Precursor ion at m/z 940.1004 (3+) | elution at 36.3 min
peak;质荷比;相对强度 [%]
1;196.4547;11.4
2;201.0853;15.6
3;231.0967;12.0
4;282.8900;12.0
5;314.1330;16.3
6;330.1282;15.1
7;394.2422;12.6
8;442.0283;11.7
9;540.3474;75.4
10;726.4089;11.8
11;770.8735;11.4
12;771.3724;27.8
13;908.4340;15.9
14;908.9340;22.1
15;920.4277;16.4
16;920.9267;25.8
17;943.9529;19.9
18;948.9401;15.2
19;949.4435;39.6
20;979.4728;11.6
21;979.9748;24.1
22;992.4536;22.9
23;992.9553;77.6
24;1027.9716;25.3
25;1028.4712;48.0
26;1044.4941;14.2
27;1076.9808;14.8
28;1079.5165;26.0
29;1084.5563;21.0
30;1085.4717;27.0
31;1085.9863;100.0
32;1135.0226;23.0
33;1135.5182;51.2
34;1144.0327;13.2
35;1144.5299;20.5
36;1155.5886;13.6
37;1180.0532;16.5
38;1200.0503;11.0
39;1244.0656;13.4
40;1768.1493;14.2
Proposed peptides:
1) TTEEAEAEAAGGETTNTATQEGEPPAKK (90%)
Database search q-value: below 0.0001
Source protein: Peptidyl-prolyl cis-trans isomerase E (PPIE, A0A671WE47)
Position in protein: 109-136
Organism: Sparus aurata
Observed mass: 2817.279 Da
Peak labels: [(540.3474, "y5"), (1135.5182, "y23-NH3++"), (1079.5165, "y22++"), (979.9748, "y20++ isotope"), (1135.0226, "y23-H2O++"), (908.9340, "y18++ isotope"), (1084.5563, "y10"), (1144.5299, "y23++ isotope"), (943.9529, "y19++"), (314.1330, "b3-H2O"), (908.4340, "y18++"), (330.1282, "int(EEA)"), (1155.5886, "y11"), (1244.0656, "y25++"), (1144.0327, "y23++"), (394.2422, "int(PPAK)"), (726.4089, "y7"), (979.4728, "y20++")]

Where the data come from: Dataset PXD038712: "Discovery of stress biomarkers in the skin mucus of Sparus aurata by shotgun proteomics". The sample was taken from Sparus aurata. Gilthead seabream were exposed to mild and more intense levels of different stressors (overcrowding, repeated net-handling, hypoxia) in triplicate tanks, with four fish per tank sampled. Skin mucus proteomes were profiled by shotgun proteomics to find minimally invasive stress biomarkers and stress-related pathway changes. Sample conditions: material: skin mucus; treatment: hypoxia. The proteins had been digested by trypsin. Tandem mass spectra were obtained on Q Exactive.